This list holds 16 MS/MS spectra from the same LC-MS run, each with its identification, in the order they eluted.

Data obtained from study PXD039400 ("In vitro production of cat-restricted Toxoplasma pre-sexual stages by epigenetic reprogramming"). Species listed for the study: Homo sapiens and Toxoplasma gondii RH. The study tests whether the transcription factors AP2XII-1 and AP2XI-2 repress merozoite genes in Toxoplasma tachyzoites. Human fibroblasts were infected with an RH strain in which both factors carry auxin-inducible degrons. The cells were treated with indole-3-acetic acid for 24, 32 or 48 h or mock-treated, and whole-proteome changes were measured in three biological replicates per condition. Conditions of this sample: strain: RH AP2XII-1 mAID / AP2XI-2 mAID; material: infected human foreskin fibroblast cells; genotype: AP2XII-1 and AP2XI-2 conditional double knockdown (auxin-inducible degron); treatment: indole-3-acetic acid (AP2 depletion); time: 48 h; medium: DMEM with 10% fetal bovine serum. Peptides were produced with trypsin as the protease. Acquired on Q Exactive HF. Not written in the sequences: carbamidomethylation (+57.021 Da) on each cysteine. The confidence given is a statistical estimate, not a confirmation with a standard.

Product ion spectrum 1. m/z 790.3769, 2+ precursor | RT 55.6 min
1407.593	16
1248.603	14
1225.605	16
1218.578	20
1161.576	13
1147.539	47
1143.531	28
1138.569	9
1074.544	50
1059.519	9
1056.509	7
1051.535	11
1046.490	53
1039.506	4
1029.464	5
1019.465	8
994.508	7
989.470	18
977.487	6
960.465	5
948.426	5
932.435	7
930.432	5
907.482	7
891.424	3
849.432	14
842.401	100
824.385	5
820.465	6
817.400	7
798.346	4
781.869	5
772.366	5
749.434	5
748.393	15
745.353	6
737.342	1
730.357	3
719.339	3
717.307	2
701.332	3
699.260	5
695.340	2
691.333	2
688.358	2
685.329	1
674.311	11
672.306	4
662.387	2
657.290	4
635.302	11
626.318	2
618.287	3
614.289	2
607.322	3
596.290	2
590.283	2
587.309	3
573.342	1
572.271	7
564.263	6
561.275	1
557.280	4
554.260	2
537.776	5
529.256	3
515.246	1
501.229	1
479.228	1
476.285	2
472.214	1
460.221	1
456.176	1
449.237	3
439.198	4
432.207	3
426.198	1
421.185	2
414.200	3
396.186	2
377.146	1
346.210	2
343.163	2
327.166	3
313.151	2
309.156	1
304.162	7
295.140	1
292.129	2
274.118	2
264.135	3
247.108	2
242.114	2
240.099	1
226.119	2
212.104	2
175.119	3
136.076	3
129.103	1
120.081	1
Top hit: TSATATGFPAPSADER isolated at M+1
How sure: 0.99
Theoretical neutral mass: 1577.7322 Da
Residues whose order the peaks leave open: T1-T4, P11-D14
Peak assignments: 120.081 is Imm-F; 175.119 is y1; 242.114 is b3-18; 304.162 is y2; 327.166 is internal APSA; 343.163 is b4-18; 414.200 is b5-18; 432.207 is b5; 472.214 is y4-18; 515.246 is b6-18; 572.271 is b7-18; 590.283 is b7; 657.290 is y6-17; 674.311 is y6; 719.339 is b8-18; 737.342 is b8; 745.353 is y7; 824.385 is y8-18; 842.401 is y8; 989.470 is y9; 1029.464 is y10-17; 1046.490 is y10; 1147.539 is y11; 1218.578 is y12

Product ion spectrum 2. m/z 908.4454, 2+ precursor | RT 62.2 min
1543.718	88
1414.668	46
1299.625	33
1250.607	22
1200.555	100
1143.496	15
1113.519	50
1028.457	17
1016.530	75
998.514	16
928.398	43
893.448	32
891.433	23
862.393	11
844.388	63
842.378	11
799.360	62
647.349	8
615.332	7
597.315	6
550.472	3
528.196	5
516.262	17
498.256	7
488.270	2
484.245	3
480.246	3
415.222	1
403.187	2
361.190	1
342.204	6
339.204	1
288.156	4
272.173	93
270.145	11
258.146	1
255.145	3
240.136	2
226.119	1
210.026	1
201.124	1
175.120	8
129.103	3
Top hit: SSLLDVSGKEPADEDPR isolated at M+1
How sure: 0.99
Theoretical neutral mass: 1813.8694 Da
Residues whose order the peaks leave open: S1-L3, L4-D5, G8-K9, P11-D15
Peak assignments: 175.120 is y1; 201.124 is internal SL; 240.136 is internal KE-18; 255.145 is y2-17; 258.146 is internal KE; 270.145 is b3-18; 272.173 is y2; 288.156 is b3; 342.204 is internal LLD; 415.222 is internal LDVS; 488.270 is a5; 498.256 is b5-18; 516.262 is b5; 528.196 is internal PADED; 615.332 is b6; 799.360 is y7; 928.398 is y8; 998.514 is b10-18; 1016.530 is b10; 1113.519 is y10; 1200.555 is y11; 1543.718 is b15

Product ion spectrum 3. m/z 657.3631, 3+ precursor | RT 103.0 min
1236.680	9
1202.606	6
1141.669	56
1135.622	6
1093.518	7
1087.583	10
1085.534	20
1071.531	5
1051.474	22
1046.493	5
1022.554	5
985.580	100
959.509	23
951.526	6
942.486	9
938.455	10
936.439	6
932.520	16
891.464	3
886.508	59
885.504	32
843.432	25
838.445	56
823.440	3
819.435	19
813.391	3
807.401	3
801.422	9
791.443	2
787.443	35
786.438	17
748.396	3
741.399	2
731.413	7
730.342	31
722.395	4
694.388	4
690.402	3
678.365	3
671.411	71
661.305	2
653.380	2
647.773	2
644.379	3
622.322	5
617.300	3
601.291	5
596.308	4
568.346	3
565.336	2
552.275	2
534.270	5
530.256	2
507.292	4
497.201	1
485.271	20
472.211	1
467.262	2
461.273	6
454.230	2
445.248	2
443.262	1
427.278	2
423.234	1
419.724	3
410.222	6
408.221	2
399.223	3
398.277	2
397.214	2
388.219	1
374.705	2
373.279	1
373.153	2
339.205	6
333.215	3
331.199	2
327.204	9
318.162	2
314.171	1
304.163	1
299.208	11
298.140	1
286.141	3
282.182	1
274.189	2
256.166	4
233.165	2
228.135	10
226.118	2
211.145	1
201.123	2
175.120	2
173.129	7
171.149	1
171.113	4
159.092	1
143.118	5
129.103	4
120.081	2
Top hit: SIPEAVHTLALPQQPGPSK
How sure: 0.90
Theoretical neutral mass: 1969.0633 Da
Peptide ends: one end was not made by the enzyme
Residues whose order the peaks leave open: S1-I2, P3-H7, T8-L9, P17-K19
Peak assignments: 129.103 is y1-18; 173.129 is a2; 201.123 is b2; 314.171 is y3-17; 331.199 is y3; 388.219 is y4; 419.724 is y8(2+); 467.262 is y5-18; 485.271 is y5; 596.308 is y6-17; 678.365 is y13-18(2+); 741.399 is y7; 838.445 is y8; 951.526 is y9; 1022.554 is y10; 1236.680 is y12

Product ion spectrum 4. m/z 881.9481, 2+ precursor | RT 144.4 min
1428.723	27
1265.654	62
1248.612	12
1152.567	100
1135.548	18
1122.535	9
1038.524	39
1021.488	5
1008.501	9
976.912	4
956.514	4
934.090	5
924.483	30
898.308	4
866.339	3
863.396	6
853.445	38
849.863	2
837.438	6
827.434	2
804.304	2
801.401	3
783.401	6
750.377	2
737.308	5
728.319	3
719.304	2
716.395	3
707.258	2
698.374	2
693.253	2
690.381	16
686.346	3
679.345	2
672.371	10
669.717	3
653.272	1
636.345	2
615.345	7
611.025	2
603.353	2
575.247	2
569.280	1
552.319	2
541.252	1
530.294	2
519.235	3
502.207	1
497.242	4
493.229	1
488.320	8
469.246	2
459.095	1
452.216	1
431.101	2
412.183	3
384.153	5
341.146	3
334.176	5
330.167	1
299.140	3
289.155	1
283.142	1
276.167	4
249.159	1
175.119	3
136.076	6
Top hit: IGYYLNNAYSDTVLR isolated at M+1
How sure: 0.99
Theoretical neutral mass: 1760.8733 Da
Residues whose order the peaks leave open: I1-Y3, T12-L14
Peak assignments: 136.076 is Imm-Y; 175.119 is y1; 334.176 is b3; 469.246 is a4; 488.320 is y4; 497.242 is b4; 603.353 is y5; 672.371 is y6-18; 690.381 is y6; 853.445 is y7; 924.483 is y8; 1021.488 is y9-17; 1038.524 is y9; 1135.548 is y10-17; 1152.567 is y10; 1265.654 is y11; 1428.723 is y12

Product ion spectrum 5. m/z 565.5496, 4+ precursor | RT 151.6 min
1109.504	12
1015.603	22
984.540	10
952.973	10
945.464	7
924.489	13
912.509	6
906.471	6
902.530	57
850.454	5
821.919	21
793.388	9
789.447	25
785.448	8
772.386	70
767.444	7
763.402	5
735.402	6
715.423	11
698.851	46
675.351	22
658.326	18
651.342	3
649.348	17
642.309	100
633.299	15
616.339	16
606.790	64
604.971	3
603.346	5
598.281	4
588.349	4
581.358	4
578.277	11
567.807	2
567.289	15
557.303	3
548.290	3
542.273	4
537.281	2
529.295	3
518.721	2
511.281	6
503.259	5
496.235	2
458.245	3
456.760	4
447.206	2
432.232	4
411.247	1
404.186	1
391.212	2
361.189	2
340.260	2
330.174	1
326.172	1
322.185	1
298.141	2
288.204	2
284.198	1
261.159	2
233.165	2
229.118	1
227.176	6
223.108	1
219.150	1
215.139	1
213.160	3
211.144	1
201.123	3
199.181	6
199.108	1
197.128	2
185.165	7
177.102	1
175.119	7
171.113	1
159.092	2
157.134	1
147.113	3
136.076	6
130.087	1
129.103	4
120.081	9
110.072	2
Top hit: LVAAGGFVFLAGGSGEREEVHR isolated at M+1
How sure: 0.90
Theoretical neutral mass: 2257.1604 Da
Residues whose order the peaks leave open: L1-V2, A4-F7, G13-E19, V20-H21
Peak assignments: 110.072 is Imm-H; 120.081 is Imm-F; 171.113 is internal VA; 175.119 is y1; 185.165 is a2; 201.123 is internal EV-28; 213.160 is b2; 229.118 is internal EV; 233.165 is internal FL-28; 261.159 is internal FL; 284.198 is b3; 361.189 is internal GGFV; 411.247 is y3; 578.277 is y10(2+); 598.281 is y11-17(2+); 606.790 is y11(2+); 633.299 is y12-18(2+); 642.309 is y12(2+); 698.851 is y13(2+); 772.386 is y14(2+); 821.919 is y15(2+)

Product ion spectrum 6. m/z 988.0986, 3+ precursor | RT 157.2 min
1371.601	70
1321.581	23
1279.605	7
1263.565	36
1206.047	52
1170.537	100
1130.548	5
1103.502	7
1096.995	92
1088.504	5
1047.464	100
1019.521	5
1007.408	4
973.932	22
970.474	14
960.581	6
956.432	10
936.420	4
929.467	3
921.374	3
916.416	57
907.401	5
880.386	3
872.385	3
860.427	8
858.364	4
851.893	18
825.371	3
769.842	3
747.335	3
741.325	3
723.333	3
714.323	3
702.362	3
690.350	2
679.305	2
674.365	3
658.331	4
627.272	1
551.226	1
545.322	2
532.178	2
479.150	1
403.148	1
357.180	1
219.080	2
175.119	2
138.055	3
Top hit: AM[Oxidation]TDDAFVFDEQEEGRDQGEEAIWR isolated at M+2
How sure: 0.99
Theoretical neutral mass: 2959.2566 Da
Residues whose order the peaks leave open: A1-M2, T3-D4, Q12-Q18, G19-E20, A22-W24
Peak assignments: 175.119 is y1; 219.080 is b2; 403.148 is internal TDDA; 545.322 is y4; 674.365 is y5; 851.893 is y14(2+); 860.427 is y7; 907.401 is y15-18(2+); 916.416 is y15(2+); 970.474 is y8-18; 973.932 is y16(2+); 1047.464 is y17(2+); 1096.995 is y18(2+); 1170.537 is y19(2+); 1206.047 is y20(2+); 1263.565 is y21(2+); 1371.601 is y23(2+)

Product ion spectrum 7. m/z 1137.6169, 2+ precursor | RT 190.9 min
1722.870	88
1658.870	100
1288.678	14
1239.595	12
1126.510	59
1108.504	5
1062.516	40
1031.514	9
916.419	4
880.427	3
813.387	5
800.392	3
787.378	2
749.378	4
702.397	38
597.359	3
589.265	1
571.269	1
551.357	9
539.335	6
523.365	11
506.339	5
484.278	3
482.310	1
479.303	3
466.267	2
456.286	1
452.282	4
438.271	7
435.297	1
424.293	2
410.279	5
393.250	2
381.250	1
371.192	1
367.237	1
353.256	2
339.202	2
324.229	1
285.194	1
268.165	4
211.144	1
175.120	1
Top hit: AVGPLIPSSVIIPTDM[Oxidation]KDFEK isolated at M+1
How sure: 0.85
Lower-ranked matches: something else (prob. 0.15)
Theoretical neutral mass: 2272.2025 Da
Residues whose order the peaks leave open: A1-L5, P7-I11, P13-D15, M16-K21
Peak assignments: 268.165 is internal GPL; 324.229 is internal PLI; 367.237 is internal VGPL; 371.192 is internal PSSV; 381.250 is internal GPLI; 410.279 is a5; 438.271 is b5; 484.278 is internal PSSVI; 523.365 is a6; 551.357 is b6; 589.265 is internal PTDM[Oxidation]K; 597.359 is internal PSSVII; 813.387 is y6; 1062.516 is y9-64; 1108.504 is y9-18; 1126.510 is y9; 1239.595 is y10; 1288.678 is y11-64; 1658.870 is y15-64; 1722.870 is y15

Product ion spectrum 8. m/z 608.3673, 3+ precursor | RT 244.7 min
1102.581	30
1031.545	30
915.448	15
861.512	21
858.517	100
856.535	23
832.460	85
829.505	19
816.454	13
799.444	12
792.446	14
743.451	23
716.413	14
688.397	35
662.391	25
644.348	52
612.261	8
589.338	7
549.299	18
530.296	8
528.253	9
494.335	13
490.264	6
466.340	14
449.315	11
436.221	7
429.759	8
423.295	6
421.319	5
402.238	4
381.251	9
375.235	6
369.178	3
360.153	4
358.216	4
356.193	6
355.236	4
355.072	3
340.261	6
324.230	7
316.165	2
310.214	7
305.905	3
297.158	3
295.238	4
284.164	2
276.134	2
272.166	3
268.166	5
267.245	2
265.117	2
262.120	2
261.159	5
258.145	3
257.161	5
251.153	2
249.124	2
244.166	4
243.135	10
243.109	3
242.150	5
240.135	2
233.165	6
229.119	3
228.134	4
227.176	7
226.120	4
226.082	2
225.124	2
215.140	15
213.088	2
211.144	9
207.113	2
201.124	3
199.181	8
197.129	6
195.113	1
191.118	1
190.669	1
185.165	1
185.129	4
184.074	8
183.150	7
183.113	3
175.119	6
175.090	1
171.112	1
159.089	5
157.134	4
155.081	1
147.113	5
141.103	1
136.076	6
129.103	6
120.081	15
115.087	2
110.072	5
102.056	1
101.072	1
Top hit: LLLIQPQSLQVVDSIR isolated at M+1
How sure: 0.90
Theoretical neutral mass: 1821.0724 Da
Residues whose order the peaks leave open: I4-L9, S14-I15
Peak assignments: 101.072 is Imm-Q; 175.119 is y1; 199.181 is a2; 227.176 is b2; 340.261 is b3; 375.235 is y3; 490.264 is y4; 589.338 is y5; 688.397 is y6; 816.454 is y7

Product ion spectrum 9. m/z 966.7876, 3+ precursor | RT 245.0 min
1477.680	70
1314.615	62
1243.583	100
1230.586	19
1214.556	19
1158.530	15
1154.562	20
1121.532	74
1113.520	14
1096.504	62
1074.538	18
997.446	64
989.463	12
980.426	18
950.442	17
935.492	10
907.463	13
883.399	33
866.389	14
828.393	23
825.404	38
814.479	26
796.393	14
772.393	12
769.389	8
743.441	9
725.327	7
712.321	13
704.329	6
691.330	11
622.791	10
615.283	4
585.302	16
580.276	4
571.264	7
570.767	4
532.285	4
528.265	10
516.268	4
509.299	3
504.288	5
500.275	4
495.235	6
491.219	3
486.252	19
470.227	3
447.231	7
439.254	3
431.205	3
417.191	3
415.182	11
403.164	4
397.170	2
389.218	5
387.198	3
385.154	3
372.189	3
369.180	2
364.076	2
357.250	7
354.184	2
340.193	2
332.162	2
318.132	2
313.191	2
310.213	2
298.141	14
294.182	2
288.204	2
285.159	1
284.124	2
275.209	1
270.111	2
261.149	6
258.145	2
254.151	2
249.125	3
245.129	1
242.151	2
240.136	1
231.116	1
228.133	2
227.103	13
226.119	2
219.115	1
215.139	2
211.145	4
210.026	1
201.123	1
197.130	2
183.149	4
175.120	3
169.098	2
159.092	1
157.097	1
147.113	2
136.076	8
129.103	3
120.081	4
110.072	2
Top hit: ATPEAPSTEIYSTAYAFVNGECDFKK isolated at M+2
How sure: 0.90
Theoretical neutral mass: 2895.3273 Da
Residues whose order the peaks leave open: A1-A5, P6-I10, Y11-A14, G20-F24
Peak assignments: 120.081 is Imm-F; 129.103 is y1-18; 136.076 is Imm-Y; 147.113 is y1; 169.098 is internal AP; 219.115 is internal AF; 227.103 is internal PE; 242.151 is a3; 275.209 is y2; 298.141 is internal PEA; 318.132 is internal STE; 415.182 is internal PSTE; 470.227 is b5; 528.265 is internal PSTEI; 691.330 is internal PSTEIY; 866.389 is b9-18; 883.399 is y7; 950.442 is y16(2+); 980.426 is y8-17; 997.446 is y8; 1096.504 is y9; 1113.520 is y19-17(2+); 1243.583 is y10; 1314.615 is y11; 1477.680 is y12

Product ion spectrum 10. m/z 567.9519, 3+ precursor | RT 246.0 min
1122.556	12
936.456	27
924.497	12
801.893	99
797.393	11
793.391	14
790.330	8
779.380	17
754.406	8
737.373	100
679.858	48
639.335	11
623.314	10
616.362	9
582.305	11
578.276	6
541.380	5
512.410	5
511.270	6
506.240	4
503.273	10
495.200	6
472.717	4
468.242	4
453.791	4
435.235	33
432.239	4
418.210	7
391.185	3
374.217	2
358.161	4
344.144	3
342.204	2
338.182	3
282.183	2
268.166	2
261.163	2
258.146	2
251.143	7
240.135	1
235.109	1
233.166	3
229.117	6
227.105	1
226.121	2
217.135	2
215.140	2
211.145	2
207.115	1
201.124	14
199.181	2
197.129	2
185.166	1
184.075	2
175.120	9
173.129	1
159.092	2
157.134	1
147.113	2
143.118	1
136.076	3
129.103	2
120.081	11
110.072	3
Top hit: VEDIIEAINTFPYR with a sodium ion in place of a proton (+21.982 Da); the site is not settled
How sure: 0.90
Peak assignments: 120.081 is Imm-F; 136.076 is Imm-Y; 175.120 is y1; 201.124 is a2; 229.117 is b2; 338.182 is y2; 342.204 is internal DII; 344.144 is b3; 358.161 is internal EDI; 418.210 is y3-17; 435.235 is y3; 582.305 is y4; 623.314 is y10(2+); 679.858 is y11(2+); 737.373 is y12(2+); 779.380 is y6-18; 797.393 is y6; 801.893 is y13(2+)

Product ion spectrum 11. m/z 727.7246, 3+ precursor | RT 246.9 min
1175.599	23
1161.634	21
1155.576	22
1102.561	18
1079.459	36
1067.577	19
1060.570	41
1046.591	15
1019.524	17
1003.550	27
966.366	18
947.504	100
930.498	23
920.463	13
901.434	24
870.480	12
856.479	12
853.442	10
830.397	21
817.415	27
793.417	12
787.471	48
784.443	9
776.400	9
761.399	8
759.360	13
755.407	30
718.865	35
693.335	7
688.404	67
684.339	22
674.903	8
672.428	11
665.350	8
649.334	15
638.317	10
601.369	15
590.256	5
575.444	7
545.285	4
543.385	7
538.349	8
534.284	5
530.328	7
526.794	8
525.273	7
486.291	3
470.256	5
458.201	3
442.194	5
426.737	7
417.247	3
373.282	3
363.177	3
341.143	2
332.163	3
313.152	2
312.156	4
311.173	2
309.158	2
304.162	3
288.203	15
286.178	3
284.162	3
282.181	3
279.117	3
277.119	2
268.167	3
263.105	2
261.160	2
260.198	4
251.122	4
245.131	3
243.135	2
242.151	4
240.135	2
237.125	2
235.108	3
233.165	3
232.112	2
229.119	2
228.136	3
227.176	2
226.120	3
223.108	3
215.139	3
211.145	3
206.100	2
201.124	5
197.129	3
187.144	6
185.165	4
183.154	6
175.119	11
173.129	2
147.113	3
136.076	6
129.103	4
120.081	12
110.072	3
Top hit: YSPQHPPLVTLCVSALLER isolated at M+1
How sure: 0.99
Theoretical neutral mass: 2179.1460 Da
Residues whose order the peaks leave open: Y1-H5, P6-L8
Peak assignments: 110.072 is Imm-H; 136.076 is Imm-Y; 173.129 is internal VT-28; 175.119 is y1; 187.144 is internal TL-28; 197.129 is internal TL-18; 201.124 is internal VT; 211.145 is internal PL; 215.139 is internal TL; 223.108 is a2; 226.120 is internal PQ; 227.176 is internal LL; 243.135 is internal LE; 304.162 is y2; 313.152 is internal SPQ; 363.177 is internal PQH; 417.247 is y3; 458.201 is b4-18; 530.328 is y4; 601.369 is y5; 688.404 is y6; 784.443 is y14(2+); 787.471 is y7; 817.415 is b15-17(2+); 920.463 is b8; 930.498 is b17-17(2+); 947.504 is y8; 1019.524 is b9; 1060.570 is y9; 1102.561 is b10-18; 1161.634 is y10

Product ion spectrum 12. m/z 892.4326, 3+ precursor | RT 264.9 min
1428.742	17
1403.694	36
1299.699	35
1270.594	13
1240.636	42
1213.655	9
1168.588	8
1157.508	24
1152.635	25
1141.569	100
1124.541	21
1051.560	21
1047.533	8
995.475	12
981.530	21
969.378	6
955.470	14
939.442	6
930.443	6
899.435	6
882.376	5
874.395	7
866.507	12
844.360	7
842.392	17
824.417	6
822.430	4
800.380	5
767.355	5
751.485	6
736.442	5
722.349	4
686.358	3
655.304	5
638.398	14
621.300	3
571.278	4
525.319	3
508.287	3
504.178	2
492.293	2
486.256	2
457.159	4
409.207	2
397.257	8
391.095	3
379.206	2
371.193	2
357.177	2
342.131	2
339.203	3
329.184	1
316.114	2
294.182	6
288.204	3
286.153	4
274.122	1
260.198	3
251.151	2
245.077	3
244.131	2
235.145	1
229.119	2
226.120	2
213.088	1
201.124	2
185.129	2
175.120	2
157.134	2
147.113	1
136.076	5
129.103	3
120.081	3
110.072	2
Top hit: EDAPDEDKSVALYVCDDILQHLK isolated at M+2
How sure: 0.99
Theoretical neutral mass: 2672.2640 Da
Residues whose order the peaks leave open: E1-D2, P4-A11
Peak assignments: 110.072 is Imm-H; 129.103 is y1-18; 136.076 is Imm-Y; 147.113 is y1; 157.134 is internal AL-28; 185.129 is internal AL; 201.124 is internal DI-28; 213.088 is internal PD; 229.119 is internal DI; 244.131 is internal DK; 245.077 is b2; 251.151 is internal HL; 260.198 is y2; 316.114 is b3; 342.131 is internal PDE; 379.206 is internal LQH; 391.095 is internal CDD; 397.257 is y3; 457.159 is internal PDED; 492.293 is internal ILQH; 504.178 is internal CDDI; 508.287 is y4-17; 525.319 is y4; 638.398 is y5; 751.485 is y6; 866.507 is y7; 969.378 is b9-18; 981.530 is y8; 1124.541 is y9-17; 1141.569 is y9; 1157.508 is b11; 1240.636 is y10; 1270.594 is b12; 1403.694 is y11

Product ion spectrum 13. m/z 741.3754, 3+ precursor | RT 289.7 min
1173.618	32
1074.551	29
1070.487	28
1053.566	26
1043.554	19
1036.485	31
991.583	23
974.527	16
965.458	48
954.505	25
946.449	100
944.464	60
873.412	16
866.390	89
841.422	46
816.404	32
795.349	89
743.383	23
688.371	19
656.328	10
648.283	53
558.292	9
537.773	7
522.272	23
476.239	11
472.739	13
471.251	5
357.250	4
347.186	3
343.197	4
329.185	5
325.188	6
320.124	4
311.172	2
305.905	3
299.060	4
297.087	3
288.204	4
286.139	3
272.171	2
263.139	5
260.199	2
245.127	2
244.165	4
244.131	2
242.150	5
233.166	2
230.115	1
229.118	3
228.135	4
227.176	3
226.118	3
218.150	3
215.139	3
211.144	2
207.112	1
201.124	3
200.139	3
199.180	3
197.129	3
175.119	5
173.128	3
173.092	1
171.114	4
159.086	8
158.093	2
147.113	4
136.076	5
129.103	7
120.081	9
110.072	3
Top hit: AGVTDSLSAAAVAAAVAFGDEEAK isolated at M+1
How sure: 0.99
Theoretical neutral mass: 2220.0910 Da
Residues whose order the peaks leave open: A1-V3, D5-A11, G19-D20
Peak assignments: 120.081 is Imm-F; 129.103 is y1-18; 147.113 is y1; 171.114 is internal AV; 200.139 is a3; 201.124 is y2-17; 218.150 is y2; 228.135 is b3; 230.115 is internal SAA; 242.150 is internal AAV; 311.172 is b4-18; 320.124 is internal FGD; 329.185 is b4; 343.197 is internal LSAA; 347.186 is y3; 476.239 is y4; 648.283 is y6; 795.349 is y7; 866.390 is y8; 944.464 is b11; 965.458 is y9; 1036.485 is y10; 1043.554 is b12

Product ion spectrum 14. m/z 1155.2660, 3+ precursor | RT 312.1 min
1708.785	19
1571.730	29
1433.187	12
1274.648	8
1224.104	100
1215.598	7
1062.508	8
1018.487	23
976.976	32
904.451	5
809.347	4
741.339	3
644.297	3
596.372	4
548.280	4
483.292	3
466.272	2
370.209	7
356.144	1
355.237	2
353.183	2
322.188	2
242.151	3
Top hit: LQQLIFGDVPPAAFLAAHSFSVNSSLSDSTGQR isolated at M+3
How sure: 0.90
Theoretical neutral mass: 3459.7423 Da
Residues whose order the peaks leave open: L1-Q2, F6-V9, P10-A17, S19-D28, S29-R33
Peak assignments: 242.151 is b2; 353.183 is b3-17; 355.237 is internal QLI; 370.209 is b3; 466.272 is b4-17; 483.292 is b4; 548.280 is y5; 596.372 is b5; 1215.598 is y24-17(2+); 1224.104 is y24(2+); 1433.187 is y28(2+); 1571.730 is y15; 1708.785 is y16

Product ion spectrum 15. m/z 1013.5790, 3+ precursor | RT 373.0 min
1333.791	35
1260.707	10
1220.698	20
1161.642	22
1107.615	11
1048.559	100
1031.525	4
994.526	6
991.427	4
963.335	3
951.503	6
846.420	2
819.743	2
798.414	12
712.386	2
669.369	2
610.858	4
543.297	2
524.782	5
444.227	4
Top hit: VSFVVHEPVLLLPAFQVLPPAAVFQYR isolated at M+2
How sure: 0.90
Theoretical neutral mass: 3035.7001 Da
Residues whose order the peaks leave open: V1-H6, P8-V9, P13-Q16, P20-A22, V23-R27
Peak assignments: 444.227 is internal PAFQ; 524.782 is y9(2+); 610.858 is b11(2+); 669.369 is b6; 712.386 is y5; 798.414 is b7; 951.503 is y8; 994.526 is b9; 1031.525 is y9-17; 1048.559 is y9; 1107.615 is b10; 1161.642 is y10; 1220.698 is b11; 1260.707 is y11; 1333.791 is b12

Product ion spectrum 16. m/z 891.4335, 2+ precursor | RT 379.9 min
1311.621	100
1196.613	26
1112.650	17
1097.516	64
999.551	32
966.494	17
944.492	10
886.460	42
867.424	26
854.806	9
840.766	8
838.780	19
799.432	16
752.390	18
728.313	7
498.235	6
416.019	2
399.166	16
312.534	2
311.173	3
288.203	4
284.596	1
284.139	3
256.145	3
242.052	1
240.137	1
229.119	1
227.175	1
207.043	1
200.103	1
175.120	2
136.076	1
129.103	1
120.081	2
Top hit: SVPWDVMVDMFLWR isolated at M+1
How sure: 0.99
Theoretical neutral mass: 1779.8477 Da
Residues whose order the peaks leave open: S1-W4, M10-W13
Peak assignments: 120.081 is Imm-F; 175.120 is y1; 256.145 is internal PW-28; 284.139 is internal PW; 399.166 is internal PWD; 498.235 is internal VPWD; 752.390 is y5; 867.424 is y6; 966.494 is y7; 1097.516 is y8; 1196.613 is y9; 1311.621 is y10